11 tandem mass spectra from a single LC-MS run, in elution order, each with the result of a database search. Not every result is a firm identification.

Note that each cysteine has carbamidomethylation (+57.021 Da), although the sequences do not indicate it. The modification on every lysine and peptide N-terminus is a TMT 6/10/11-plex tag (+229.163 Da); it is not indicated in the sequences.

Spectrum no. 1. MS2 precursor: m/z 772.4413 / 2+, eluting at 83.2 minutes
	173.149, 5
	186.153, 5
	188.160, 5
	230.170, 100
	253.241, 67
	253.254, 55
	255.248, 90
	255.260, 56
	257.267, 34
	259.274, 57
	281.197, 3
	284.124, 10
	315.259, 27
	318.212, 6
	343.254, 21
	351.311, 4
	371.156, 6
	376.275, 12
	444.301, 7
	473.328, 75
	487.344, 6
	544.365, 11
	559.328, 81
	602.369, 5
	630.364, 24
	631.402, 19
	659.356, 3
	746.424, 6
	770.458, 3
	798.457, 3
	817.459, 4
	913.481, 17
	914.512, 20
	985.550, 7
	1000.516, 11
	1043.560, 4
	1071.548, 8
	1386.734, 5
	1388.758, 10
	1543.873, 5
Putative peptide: ITDAPADSAPK
Estimated probability: 99%
Mods: only the fixed ones
Chemical formula: C62[13C]8H116N14[15N]2O22
Stretches of unproven order: none
Fragment ions: 376.28 [y1], 473.33 [y2], 544.37 [y3], 631.40 [y4], 746.42 [y5], 817.46 [y6], 914.51 [y7], 985.55 [y8], 343.25 [b1], 444.30 [b2], 559.33 [b3], 630.36 [b4], 798.46 [b6], 913.48 [b7], 1000.52 [b8], 1071.55 [b9], 315.26 [a1], 602.37 [a4], 770.46 [a6], 1043.56 [a9], 1543.87 [precursor], 284.12 [int DAP], 371.16 [int PADS], 230.17 [intact tag]

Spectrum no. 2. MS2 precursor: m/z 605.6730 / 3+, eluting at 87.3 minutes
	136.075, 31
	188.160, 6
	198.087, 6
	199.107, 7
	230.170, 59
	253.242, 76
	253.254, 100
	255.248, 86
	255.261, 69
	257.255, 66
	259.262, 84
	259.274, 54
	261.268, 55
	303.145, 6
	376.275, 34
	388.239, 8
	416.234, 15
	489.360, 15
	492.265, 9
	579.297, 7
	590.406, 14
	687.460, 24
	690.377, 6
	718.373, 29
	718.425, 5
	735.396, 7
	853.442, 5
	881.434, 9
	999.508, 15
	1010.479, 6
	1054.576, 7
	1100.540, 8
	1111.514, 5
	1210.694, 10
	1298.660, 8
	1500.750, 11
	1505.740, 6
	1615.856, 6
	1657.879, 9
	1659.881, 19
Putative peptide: GEYRYETPTIK
Estimated probability: 99%
Mods: only the fixed ones
Chemical formula: C77[13C]8H133N17[15N]2O24
Stretches of unproven order: G1-E2, Y5-T7
Fragment ions: 376.28 [y1], 489.36 [y2], 590.41 [y3], 687.46 [y4], 416.23 [b2], 579.30 [b3], 735.40 [b4], 718.37 [b4-17], 881.43 [b5-17], 1010.48 [b6-17], 388.24 [a2], 136.08 [Imm-Y], 230.17 [intact tag]

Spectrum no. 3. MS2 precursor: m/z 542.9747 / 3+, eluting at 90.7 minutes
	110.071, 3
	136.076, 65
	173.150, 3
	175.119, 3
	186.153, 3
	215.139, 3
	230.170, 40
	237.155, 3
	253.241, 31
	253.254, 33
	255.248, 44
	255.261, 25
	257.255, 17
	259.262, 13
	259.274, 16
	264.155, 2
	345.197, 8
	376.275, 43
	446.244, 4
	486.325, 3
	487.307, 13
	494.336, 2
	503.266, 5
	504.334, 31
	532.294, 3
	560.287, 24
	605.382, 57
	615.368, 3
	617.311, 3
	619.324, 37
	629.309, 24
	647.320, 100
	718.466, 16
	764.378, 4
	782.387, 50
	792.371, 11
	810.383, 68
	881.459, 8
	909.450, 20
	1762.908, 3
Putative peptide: DTGGSYVITQK
Estimated probability: 99%
Mods: only the fixed ones
Chemical formula: C66[13C]8H121N15[15N]2O23
Stretches of unproven order: none
Fragment ions: 376.28 [y1], 504.33 [y2], 605.38 [y3], 718.47 [y4], 345.20 [b1], 446.24 [b2], 503.27 [b3], 560.29 [b4], 647.32 [b5], 810.38 [b6], 909.45 [b7], 486.33 [y2-18], 487.31 [y2-17], 629.31 [b5-18], 792.37 [b6-18], 532.29 [a4], 619.32 [a5], 782.39 [a6], 881.46 [a7], 215.14 [int IT], 136.08 [Imm-Y], 230.17 [intact tag]

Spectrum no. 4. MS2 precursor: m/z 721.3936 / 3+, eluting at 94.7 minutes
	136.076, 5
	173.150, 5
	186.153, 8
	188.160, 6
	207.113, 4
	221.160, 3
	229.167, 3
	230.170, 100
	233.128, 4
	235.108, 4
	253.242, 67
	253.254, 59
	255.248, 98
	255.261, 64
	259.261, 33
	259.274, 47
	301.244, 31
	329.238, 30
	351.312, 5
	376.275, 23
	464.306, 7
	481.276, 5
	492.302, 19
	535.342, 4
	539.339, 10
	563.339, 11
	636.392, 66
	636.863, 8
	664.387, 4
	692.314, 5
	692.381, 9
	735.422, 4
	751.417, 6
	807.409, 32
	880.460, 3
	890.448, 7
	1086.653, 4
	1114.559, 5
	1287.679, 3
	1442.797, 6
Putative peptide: KLEEAGADVVGVNCSR
Estimated probability: 60%
Other candidates: something else (confidence 40%)
Fragment ions: 692.31 [y6], 890.45 [y8], 1086.65 [b6], 636.86 [b8^2+], 230.17 [intact tag]
Another precursor seems to contribute: VYAEDPYK [z=2] - 376.28 [y1], 492.30 [b2], 539.34 [y2], 563.34 [b3], 636.39 [y3], 692.38 [b4], 751.42 [y4], 807.41 [b5], 880.46 [y5], 1114.56 [y7]

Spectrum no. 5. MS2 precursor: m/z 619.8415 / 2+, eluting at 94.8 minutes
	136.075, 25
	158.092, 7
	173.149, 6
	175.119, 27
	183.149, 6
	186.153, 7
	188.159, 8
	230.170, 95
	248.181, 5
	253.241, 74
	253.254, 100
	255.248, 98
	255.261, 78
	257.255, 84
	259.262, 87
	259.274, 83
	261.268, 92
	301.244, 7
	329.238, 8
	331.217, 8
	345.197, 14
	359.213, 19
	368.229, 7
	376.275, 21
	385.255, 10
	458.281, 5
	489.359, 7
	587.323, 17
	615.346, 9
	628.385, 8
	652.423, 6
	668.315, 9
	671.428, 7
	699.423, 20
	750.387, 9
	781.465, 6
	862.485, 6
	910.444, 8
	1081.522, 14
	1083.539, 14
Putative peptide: VIEGAYMAR
Estimated probability: 90%
Mods: only the fixed ones
Chemical formula: C52[13C]4H92N13[15N]O15S
Stretches of unproven order: I2-E3, M7-A8
Fragment ions: 175.12 [y1], 668.32 [y6], 910.44 [y8], 329.24 [b1], 628.39 [b4], 699.42 [b5], 862.49 [b6], 158.09 [y1-17], 301.24 [a1], 671.43 [a5], 136.08 [Imm-Y], 230.17 [intact tag]

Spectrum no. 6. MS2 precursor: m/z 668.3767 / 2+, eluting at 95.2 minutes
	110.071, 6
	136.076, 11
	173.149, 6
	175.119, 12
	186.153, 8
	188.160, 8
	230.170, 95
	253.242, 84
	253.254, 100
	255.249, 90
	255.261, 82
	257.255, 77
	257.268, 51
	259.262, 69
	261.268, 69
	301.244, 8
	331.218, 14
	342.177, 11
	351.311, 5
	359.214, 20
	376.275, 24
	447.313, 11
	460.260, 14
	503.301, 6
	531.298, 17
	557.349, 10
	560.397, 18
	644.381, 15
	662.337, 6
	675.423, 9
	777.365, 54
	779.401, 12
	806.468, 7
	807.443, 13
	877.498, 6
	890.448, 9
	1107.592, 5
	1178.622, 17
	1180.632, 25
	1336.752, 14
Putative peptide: VIDSYVAPSR
Estimated probability: 90%
Mods: only the fixed ones
Chemical formula: C57[13C]4H99N14[15N]O18
Stretches of unproven order: V1-D3, V6-S9
Fragment ions: 175.12 [y1], 779.40 [y7], 557.35 [b3], 644.38 [b4], 807.44 [b5], 342.18 [y3-17], 301.24 [a1], 136.08 [Imm-Y], 230.17 [intact tag]
Another precursor seems to contribute: ETAMDLAK [z=2] - 376.28 [y1], 447.31 [y2], 460.26 [b2], 531.30 [b3], 560.40 [y3], 662.34 [b4], 675.42 [y4], 777.37 [b5], 806.47 [y5], 877.50 [y6], 890.45 [b6]

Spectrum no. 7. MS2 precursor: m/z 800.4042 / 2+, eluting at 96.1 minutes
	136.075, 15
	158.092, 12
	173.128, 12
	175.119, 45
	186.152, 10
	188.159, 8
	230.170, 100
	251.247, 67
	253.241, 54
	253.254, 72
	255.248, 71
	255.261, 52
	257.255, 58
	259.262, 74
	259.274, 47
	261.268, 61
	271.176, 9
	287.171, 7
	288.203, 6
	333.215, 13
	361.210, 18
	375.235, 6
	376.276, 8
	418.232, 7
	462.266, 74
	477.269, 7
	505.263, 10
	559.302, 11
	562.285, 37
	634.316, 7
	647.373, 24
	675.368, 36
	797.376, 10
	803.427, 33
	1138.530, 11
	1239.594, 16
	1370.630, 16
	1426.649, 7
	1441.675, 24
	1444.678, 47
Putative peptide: MGSGIQYGDSSLR
Estimated probability: 99%
Mods: only the fixed ones
Chemical formula: C64[13C]4H111N18[15N]O23S
Stretches of unproven order: G8-D9
Fragment ions: 175.12 [y1], 288.20 [y2], 375.24 [y3], 462.27 [y4], 634.32 [y6], 797.38 [y7], 1239.59 [y12], 361.21 [b1], 418.23 [b2], 505.26 [b3], 562.29 [b4], 675.37 [b5], 803.43 [b6], 1138.53 [b9], 158.09 [y1-17], 271.18 [y2-17], 333.22 [a1], 477.27 [a3], 647.37 [a5], 136.08 [Imm-Y], 230.17 [intact tag]

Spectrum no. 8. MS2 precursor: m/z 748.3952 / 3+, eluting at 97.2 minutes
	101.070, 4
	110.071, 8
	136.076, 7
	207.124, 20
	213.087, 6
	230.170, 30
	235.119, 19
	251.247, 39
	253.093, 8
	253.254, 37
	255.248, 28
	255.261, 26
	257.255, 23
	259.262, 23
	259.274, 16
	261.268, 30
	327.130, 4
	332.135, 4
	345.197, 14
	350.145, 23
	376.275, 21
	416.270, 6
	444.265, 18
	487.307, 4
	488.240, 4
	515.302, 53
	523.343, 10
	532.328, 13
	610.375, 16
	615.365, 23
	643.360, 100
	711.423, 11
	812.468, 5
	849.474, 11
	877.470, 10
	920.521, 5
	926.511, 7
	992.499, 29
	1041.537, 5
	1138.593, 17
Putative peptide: DVAQPHDLPDNTTSFK
Estimated probability: 99%
Mods: only the fixed ones
Chemical formula: C93[13C]8H157N23[15N]2O32
Stretches of unproven order: P5-H6
Fragment ions: 376.28 [y1], 523.34 [y2], 610.38 [y3], 711.42 [y4], 812.47 [y5], 926.51 [y6], 1041.54 [y7], 1138.59 [y8], 345.20 [b1], 444.27 [b2], 515.30 [b3], 643.36 [b4], 877.47 [b6], 992.50 [b7], 488.24 [b7-17^2+], 416.27 [a2], 487.31 [a3], 615.37 [a4], 849.47 [a6], 207.12 [int PH-28], 213.09 [int PD], 235.12 [int PH], 253.09 [int HD], 327.13 [int PDN], 350.15 [int PHD], 101.07 [Imm-Q], 110.07 [Imm-H], 230.17 [intact tag]

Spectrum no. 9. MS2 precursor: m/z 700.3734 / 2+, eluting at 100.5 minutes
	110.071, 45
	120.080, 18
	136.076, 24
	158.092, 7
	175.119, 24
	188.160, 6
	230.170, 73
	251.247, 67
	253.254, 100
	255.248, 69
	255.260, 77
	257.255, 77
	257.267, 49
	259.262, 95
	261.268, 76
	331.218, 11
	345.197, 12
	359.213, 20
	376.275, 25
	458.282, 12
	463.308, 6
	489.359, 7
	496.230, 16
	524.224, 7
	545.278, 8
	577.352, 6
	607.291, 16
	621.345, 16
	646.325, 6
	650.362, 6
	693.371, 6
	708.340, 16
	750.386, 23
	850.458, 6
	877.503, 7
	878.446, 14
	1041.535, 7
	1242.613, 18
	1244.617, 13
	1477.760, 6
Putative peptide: EVYEQLYAR
Estimated probability: 90%
Mods: only the fixed ones
Chemical formula: C61[13C]4H99N14[15N]O19
Stretches of unproven order: L6-A8
Fragment ions: 175.12 [y1], 650.36 [y5], 1041.54 [y8], 359.21 [b1], 458.28 [b2], 621.35 [b3], 750.39 [b4], 878.45 [b5], 158.09 [y1-17], 331.22 [a1], 136.08 [Imm-Y], 230.17 [intact tag]

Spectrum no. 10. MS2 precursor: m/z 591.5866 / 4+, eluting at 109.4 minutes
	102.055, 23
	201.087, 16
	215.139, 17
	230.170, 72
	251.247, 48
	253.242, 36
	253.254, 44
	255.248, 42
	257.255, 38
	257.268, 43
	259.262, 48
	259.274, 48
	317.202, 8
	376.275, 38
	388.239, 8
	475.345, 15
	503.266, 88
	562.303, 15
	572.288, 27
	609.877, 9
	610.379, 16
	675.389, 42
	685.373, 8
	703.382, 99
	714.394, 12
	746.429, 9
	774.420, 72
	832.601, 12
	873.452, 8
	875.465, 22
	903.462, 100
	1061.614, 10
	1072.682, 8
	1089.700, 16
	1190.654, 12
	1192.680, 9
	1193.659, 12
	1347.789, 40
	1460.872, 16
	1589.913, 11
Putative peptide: SADSLAEIEEQEKVK
Estimated probability: 99%
Mods: only the fixed ones
Chemical formula: C94[13C]12H178N21[15N]3O35
Stretches of unproven order: S4-L5, Q11-E12
Fragment ions: 376.28 [y1], 475.35 [y2], 832.60 [y3], 1089.70 [y5], 609.88 [y6^2+], 1347.79 [y7], 1460.87 [y8], 1589.91 [y9], 317.20 [b1], 388.24 [b2], 503.27 [b3], 703.38 [b5], 774.42 [b6], 903.46 [b7], 1072.68 [y5-17], 572.29 [b4-18], 685.37 [b5-18], 675.39 [a5], 746.43 [a6], 875.47 [a7], 201.09 [int AE], 102.06 [Imm-E], 230.17 [intact tag]

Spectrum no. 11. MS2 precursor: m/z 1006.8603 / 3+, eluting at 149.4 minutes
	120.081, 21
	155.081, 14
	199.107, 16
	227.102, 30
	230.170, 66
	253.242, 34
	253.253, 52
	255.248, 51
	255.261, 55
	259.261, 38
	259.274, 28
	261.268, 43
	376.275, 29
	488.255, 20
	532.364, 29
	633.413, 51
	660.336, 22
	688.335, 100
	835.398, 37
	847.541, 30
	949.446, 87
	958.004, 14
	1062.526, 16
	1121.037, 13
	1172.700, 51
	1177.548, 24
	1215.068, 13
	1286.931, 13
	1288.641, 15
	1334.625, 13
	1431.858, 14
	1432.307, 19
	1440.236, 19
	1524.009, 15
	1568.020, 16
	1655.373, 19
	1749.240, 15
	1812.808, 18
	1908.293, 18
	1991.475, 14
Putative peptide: EEAEFNIDGTQAGPGTPEVTLTGVK
Estimated probability: 90%
Mods: only the fixed ones
Chemical formula: C126[13C]8H214N30[15N]2O46
Stretches of unproven order: E1-E2, A3-E4, G9-T16, P17-V19, T20-L21, G23-V24
Fragment ions: 376.28 [y1], 532.36 [y3], 633.41 [y4], 847.54 [y6], 1172.70 [y9], 488.26 [b2], 688.34 [b4], 835.40 [b5], 949.45 [b6], 1062.53 [b7], 1177.55 [b8], 660.34 [a4], 155.08 [int GP], 199.11 [int TP], 227.10 [int PE], 120.08 [Imm-F], 230.17 [intact tag]

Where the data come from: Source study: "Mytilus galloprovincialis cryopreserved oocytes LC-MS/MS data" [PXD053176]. The sample derives from Mytilus galloprovincialis. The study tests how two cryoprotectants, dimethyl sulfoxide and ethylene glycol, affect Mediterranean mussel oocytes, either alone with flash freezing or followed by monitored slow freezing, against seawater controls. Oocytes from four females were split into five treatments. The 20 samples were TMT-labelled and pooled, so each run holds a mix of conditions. Peptides were produced with trypsin as the protease. The data come from LTQ Orbitrap Elite.